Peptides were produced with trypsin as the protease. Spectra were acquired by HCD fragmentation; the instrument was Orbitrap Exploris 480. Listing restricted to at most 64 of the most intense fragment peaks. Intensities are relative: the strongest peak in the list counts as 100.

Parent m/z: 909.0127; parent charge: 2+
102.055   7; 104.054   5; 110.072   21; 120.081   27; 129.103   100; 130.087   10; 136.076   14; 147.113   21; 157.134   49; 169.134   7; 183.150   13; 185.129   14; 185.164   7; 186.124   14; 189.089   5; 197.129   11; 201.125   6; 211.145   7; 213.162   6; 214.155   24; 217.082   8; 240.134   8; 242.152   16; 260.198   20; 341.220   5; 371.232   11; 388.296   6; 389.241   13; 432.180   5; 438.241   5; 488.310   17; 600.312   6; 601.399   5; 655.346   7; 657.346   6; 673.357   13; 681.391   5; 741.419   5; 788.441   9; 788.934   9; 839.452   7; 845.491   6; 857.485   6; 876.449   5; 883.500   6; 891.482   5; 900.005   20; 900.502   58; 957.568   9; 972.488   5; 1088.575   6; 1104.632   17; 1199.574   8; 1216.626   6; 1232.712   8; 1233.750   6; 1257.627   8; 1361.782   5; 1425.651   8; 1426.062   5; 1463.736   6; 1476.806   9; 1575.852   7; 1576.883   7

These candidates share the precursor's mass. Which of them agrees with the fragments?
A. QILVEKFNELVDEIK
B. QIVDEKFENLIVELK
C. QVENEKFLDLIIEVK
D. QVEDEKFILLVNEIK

The answer is B. b and y ions with a match: 6 for A, 16 for B, 4 for C and 3 for D.

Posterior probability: 0.99
Labelled peaks:
147.113  y1 +K
260.198  y2 +L
389.241  y3 +E
488.310  y4 +V
601.399  y5 +I
957.568  y8 +ENL
1104.632  y9 +F
1232.712  y10 +K
1361.782  y11 +E
681.391  y11++
1476.806  y12 +D
1575.852  y13 +V
788.441  y13++
242.152  b2 +QI
341.220  b3 +V
1216.626  b10
129.103  y1-H2O
130.087  y1-NH3
371.232  y3-H2O
438.241  b4-H2O
972.488  b8-NH3
600.312  b10-NH3++
214.155  a2
900.005  p-H2O++
900.502  p-NH3++
185.164  IV-CO internal
213.162  IV internal
102.055  immonium E
120.081  immonium F